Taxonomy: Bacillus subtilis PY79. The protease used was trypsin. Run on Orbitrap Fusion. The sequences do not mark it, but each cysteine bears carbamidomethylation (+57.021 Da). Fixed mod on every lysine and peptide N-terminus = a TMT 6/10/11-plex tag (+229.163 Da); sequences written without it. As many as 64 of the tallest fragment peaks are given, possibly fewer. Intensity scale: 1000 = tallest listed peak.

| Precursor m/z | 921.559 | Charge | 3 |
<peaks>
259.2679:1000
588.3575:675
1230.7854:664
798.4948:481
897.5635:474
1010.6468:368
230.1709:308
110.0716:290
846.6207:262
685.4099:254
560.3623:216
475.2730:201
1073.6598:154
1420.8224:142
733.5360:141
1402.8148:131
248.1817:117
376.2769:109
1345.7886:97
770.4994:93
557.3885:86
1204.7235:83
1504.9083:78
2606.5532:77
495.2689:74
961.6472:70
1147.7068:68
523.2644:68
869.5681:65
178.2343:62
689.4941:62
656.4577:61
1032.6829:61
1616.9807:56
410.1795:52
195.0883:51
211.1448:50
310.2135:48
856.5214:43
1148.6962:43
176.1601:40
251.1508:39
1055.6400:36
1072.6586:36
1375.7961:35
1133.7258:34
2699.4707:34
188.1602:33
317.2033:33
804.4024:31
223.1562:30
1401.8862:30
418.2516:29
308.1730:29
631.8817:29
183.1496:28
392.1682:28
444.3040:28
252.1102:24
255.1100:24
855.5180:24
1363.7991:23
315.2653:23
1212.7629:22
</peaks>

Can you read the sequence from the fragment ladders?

Precursor m/z 921.559, charge 3+, neutral mass 2761.655 Da.

y series, read from the C-terminus, starting from water plus a proton (19.018):
y1 376.2769: +357.2591 = K(+229.16)
y2 733.5360: +357.2591 = K(+229.16)
y3 846.6207: +113.0847 = L/I
y4 961.6472: +115.0265 = D
y5 1032.6829: +71.0357 = A
y6 1133.7258: +101.0429 = T
y7 1230.7854: +97.0596 = P
From the end of the y ladder to the whole peptide (MH+): 1531.88 = a gap (residues unknown)

The b-ion series, read from the N-terminus, with a start of 1.007 (one proton):
b1 317.2033: +316.1960 = S with the terminal +229.16
b2 418.2516: +101.0483 = T
b3 475.2730: +57.0214 = G
b4 588.3575: +113.0845 = L/I
b5 685.4099: +97.0524 = P
b6 798.4948: +113.0849 = L/I
b7 897.5635: +99.0687 = V
b8 1010.6468: +113.0833 = L/I
b9 1147.7068: +137.0600 = H
b10 1204.7235: +57.0167 = G

From b 1204.7235, y 1230.7854 and the neutral mass: 328.16 = a gap (residues unknown)

These steps get as far as STGLPLVLHG{328.16}PTADLKK, leaving the gaps open. Any L could be I.

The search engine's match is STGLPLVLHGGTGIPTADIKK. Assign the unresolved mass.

GTGI weighs 328.175, for the gap of 328.16.
Calculated mass 2761.667 Da; observed 2761.655 Da.

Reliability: very high, 99%
Annotation: immonium H (110.0716), internal LP-CO (183.1496), internal HG (195.0883), internal LP (211.1448), internal LH-CO (223.1562), cleaved tag (230.1709), internal LH (251.1508), internal HGG (252.1102), internal LHG (308.1730), internal PLV (310.2135), b(1) (317.2033), y(1) (376.2769), b(2) (418.2516), b(3) (475.2730), a(4) (560.3623), b(4) (588.3575), b(5) (685.4099), y(2) (733.5360), a(6) (770.4994), b(6) (798.4948), y(3) (846.6207), internal PTADIK (855.5180), a(7) (869.5681), b(7) (897.5635), y(4) (961.6472), b(8) (1010.6468), y(5) (1032.6829), y(6) (1133.7258), b(9) (1147.7068), b(10) (1204.7235), y(7) (1230.7854)